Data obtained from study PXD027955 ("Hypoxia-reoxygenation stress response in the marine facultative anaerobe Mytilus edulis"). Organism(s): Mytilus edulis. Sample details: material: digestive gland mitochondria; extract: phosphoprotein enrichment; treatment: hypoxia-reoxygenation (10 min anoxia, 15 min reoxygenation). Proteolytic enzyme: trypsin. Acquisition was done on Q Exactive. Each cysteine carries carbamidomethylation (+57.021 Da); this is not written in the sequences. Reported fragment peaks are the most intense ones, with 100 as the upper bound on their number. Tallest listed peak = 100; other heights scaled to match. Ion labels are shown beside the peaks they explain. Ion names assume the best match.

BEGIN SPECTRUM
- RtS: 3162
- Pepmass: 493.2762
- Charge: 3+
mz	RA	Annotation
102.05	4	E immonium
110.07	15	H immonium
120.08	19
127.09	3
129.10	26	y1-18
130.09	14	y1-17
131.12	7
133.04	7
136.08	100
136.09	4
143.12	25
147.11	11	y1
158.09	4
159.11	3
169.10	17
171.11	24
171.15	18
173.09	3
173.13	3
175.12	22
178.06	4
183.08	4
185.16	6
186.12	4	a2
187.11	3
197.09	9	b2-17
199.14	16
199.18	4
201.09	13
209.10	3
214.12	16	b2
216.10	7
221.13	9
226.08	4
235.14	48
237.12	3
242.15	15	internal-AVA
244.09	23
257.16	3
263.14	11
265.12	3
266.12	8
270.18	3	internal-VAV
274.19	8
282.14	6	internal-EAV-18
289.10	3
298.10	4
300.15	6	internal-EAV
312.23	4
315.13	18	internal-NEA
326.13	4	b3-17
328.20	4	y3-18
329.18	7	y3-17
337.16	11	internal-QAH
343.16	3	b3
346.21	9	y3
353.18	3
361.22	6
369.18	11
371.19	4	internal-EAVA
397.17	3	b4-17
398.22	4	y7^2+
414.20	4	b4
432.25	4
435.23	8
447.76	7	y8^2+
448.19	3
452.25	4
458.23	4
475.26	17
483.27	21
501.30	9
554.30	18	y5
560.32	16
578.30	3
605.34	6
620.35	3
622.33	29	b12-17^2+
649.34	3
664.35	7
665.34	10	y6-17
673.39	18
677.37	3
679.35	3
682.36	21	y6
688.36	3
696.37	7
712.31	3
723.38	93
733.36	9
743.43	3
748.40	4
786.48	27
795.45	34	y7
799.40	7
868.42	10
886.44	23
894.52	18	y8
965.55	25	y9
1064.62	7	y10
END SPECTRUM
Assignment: VNEAVAVLQAHQAK (confident, 99%)
PTMs: none
Molecular formula: C64H108N20O20
Calculated mass: 1476.8049 Da
Bond coverage: 10 of 13
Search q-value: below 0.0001
Probably mixed in: VYTFNSVR (2+), giving y1 175.12, b2 263.14, y2 274.19, y3 361.22, y4 475.26, y6 723.38, y7 886.44